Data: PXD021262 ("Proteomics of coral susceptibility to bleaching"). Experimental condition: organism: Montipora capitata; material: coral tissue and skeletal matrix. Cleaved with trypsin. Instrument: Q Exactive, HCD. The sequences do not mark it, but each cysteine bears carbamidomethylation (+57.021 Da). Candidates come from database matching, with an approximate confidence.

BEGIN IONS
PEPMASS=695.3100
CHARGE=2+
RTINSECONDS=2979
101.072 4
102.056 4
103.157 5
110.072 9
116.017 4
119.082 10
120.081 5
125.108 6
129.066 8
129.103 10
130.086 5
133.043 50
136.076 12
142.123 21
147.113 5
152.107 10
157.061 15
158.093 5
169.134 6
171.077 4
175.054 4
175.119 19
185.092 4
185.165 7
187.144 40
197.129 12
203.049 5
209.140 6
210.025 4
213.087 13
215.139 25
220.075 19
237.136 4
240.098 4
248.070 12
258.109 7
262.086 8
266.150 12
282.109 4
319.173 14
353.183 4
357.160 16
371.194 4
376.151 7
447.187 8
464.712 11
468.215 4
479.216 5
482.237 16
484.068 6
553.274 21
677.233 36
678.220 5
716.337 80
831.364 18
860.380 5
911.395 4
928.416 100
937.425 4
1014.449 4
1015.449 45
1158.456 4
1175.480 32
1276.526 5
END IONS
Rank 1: LTCSPDYAYGSR
Probability correct: 99%
Mods: only the fixed ones | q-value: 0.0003 | Measured neutral mass: 1388.605 Da | Residues whose order the peaks leave open: G10-S11
Peak annotations:
immonium C(cam): 133.043
immonium Y: 136.076
y1-17: 158.093
y1: 175.119
internal-SP: 185.092
a2: 187.144
b2-18: 197.129
internal-PD: 213.087
b2: 215.139
internal-CS-28: 220.075
internal-CS: 248.070
internal-TC: 262.086
y3: 319.173
b3-18: 357.160
internal-PDY: 376.151
internal-PDYA: 447.187
y8^2+: 464.712
y4: 482.237
y5: 553.274
y6: 716.337
y7: 831.364
y8-17: 911.395
y8: 928.416
y9: 1015.449
y10-17: 1158.456
y10: 1175.480
y11: 1276.526